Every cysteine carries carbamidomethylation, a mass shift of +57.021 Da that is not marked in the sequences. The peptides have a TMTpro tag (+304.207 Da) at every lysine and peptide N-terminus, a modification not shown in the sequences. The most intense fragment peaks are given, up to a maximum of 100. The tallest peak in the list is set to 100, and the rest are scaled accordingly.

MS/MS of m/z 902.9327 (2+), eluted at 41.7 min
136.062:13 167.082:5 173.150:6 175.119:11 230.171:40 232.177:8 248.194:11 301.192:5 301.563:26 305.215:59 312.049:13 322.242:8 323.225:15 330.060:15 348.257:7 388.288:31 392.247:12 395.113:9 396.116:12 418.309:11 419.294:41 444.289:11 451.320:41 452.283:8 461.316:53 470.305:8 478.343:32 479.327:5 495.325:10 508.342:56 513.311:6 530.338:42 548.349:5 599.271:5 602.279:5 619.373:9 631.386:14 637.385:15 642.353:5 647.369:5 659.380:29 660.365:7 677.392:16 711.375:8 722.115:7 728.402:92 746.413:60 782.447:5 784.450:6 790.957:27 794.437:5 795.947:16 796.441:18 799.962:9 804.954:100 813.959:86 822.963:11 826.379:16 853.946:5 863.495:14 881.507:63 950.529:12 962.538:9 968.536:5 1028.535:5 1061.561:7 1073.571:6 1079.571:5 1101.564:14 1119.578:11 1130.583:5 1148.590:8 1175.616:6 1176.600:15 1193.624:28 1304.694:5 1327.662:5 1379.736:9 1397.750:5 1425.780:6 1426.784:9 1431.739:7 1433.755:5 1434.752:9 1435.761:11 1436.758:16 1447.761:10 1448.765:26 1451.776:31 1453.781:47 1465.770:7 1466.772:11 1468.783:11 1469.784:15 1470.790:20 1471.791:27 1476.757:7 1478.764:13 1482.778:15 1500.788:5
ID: RS[Phospho]ES[Phospho]PFEGK (99%)
Modified residues: phosphorylation on S2 and phosphorylation on S4 | Molecular formula: C60[13C]14H121N15[15N]4O28P2 | Mass error: +3.0 ppm | Explained intensity: 24% | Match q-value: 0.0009 | Species: Mus musculus | Observed mass: 1803.851 Da | Stretches of unproven order: S2-S4
Fragment ions: 881.507 y5 | 305.215 intact tag | 508.342 y2 | 461.316 b1 | 530.338 b2-H3PO4 | 451.320 y1 | 659.380 b3-H3PO4 | 826.379 b4-H3PO4 | 637.385 y3 | 863.495 y5-H2O | 950.529 y6-H3PO4 | 619.373 y3-H2O | 784.450 y4 | 853.946 p-H3PO4^2+ | 1079.571 y7-H3PO4

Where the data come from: Species sampled: Mus musculus. Brain proteome and phosphoproteome of APP knock-in (NL-G-F) mice were profiled with TMT labelling and compared with wild type controls to understand molecular changes in amyloid pathology. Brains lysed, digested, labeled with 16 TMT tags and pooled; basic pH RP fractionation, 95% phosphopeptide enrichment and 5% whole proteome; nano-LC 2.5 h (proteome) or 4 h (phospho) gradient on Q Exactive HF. Recorded for this sample: material: brain. The protease here was trypsin. Acquired on Q Exactive HF with HCD.